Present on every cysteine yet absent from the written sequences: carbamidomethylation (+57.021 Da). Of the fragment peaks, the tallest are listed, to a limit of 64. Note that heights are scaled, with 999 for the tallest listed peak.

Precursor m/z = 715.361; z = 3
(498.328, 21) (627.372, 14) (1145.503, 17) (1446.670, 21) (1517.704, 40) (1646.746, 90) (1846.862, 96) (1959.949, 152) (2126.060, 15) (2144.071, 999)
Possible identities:
* ALLK[+72.0211]EASTIHQCVETESR, probability 40%
Observed mass: 2143.061 Da
Annotation: 1145.503 [y9], 1446.670 [y12], 1517.704 [y13], 1646.746 [y14], 1846.862 [y15], 1959.949 [y16], 498.328 [b4], 627.372 [b5], 2144.071 [parent]

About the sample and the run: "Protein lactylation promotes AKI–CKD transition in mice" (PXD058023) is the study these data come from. The analysed material came from Mus musculus. Recorded for this sample: material: kidney. Enzyme used for proteolysis: trypsin. Acquired on timsTOF Pro. Fragments with a clear isotope pattern were recalculated as singly charged ions.